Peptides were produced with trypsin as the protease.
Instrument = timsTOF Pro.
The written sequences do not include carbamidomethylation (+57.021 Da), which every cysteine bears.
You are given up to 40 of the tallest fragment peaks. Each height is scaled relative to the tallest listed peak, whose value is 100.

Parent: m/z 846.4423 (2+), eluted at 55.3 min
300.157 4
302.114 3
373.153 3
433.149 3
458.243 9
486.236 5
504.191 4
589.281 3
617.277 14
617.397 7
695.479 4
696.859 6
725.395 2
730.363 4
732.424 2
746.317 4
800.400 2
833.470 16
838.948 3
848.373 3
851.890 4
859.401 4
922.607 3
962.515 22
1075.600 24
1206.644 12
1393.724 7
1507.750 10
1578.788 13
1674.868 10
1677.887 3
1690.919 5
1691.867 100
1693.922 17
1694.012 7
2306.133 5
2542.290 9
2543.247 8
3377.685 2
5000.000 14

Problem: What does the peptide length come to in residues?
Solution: A total of 15 residues.

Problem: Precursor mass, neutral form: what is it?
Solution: 1690.870 Da, which is the difference m/z − 1.00728 multiplied by 2.

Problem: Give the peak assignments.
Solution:
b3	300.157
ADW internal	373.153
a4	458.243
b4	486.236
ADWM internal	504.191
a5	589.281
b5	617.277
y6	617.397
y12²⁺	696.859
b6	730.363
y7	732.424
y8	833.470
b7	859.401
y9	962.515
y10	1075.600
y11	1206.644
y13	1507.750
y14	1578.788
prec	1691.867

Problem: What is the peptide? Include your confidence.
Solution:
#1 IADWMLETDGTALKK 99%

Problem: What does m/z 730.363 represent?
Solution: The ion observed at m/z 730.363 is b6. It represents the first 6 residues (IADWML), charge 1+.